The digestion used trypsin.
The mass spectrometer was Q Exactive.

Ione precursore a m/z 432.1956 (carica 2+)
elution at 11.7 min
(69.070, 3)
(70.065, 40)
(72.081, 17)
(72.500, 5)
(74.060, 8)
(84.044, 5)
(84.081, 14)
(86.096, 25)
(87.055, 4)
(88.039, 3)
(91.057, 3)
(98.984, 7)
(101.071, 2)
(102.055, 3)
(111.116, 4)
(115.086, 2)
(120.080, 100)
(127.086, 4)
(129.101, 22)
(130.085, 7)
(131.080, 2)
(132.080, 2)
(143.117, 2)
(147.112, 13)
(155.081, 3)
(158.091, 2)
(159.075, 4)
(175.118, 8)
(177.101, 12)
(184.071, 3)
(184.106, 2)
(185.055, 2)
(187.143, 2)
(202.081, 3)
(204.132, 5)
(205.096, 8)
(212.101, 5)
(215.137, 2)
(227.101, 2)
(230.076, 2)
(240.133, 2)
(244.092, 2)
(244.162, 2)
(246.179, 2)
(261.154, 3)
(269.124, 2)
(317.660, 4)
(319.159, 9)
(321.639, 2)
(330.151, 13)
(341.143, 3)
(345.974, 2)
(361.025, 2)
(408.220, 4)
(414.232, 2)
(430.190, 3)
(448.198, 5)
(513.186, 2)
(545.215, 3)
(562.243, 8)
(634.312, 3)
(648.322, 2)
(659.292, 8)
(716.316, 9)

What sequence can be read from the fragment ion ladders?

Neutral precursor mass: 862.377 Da, from m/z 432.1956 at charge 2+.

y ions read from the C-terminal end; the starting point is water plus a proton (19.018):
y1 147.112: +128.094 = K
y3 319.159: +172.047 = a gap that could be D + G
y4 448.198: +129.039 = E
y5 562.243: +114.045 = N
y6 659.292: +97.049 = P
y7 716.316: +57.024 = G
Remaining mass between the last y ion and MH+: 147.07 = F

From these steps alone: FGPNE<gap 172.047>K.

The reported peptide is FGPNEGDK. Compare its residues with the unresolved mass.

Gap 172.047 -> GD (172.048)
Total: 862.382 Da calculated, 862.377 Da from the precursor.

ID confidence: 99%
Interpreted peaks:
  70.065 P immonium
  84.044 E-18 immonium
  84.081 K-17 immonium
  87.055 N immonium
  88.039 D immonium
  102.055 E immonium
  120.080 F immonium
  127.086 internal GP-28
  129.101 y1-18
  130.085 y1-17
  147.112 y1
  155.081 internal GP
  177.101 a2
  184.106 internal PN-28
  205.096 b2
  212.101 internal PN
  244.092 internal NE
  269.124 internal GPN
  319.159 y3
  321.639 y6-17^2
  330.151 y6^2
  341.143 internal PNE
  430.190 y4-18
  448.198 y4
  513.186 internal PNEGD
  545.215 y5-17
  562.243 y5
  659.292 y6
  716.316 y7